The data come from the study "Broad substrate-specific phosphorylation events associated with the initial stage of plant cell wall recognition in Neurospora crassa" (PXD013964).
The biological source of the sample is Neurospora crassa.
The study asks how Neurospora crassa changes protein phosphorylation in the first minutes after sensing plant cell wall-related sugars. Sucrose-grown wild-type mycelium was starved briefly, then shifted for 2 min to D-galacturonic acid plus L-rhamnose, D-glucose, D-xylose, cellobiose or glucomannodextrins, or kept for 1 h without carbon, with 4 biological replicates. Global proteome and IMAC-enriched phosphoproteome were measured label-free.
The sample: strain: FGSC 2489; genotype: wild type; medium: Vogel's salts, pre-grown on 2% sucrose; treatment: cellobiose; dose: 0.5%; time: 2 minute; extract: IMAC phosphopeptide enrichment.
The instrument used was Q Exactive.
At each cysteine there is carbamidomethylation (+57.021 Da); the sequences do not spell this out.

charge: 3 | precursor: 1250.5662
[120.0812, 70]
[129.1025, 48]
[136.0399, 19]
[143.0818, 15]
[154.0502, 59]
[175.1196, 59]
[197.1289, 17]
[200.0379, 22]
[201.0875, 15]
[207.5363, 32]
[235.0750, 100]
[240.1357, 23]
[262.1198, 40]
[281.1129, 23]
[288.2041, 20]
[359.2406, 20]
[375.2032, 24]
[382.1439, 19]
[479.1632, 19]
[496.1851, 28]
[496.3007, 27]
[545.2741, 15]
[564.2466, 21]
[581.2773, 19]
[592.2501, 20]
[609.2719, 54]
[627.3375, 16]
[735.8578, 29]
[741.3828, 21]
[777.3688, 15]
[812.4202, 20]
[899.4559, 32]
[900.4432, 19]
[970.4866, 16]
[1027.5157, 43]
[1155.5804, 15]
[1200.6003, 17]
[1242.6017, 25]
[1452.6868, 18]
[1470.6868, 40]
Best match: no confident match
Neutral mass: 3748.677 Da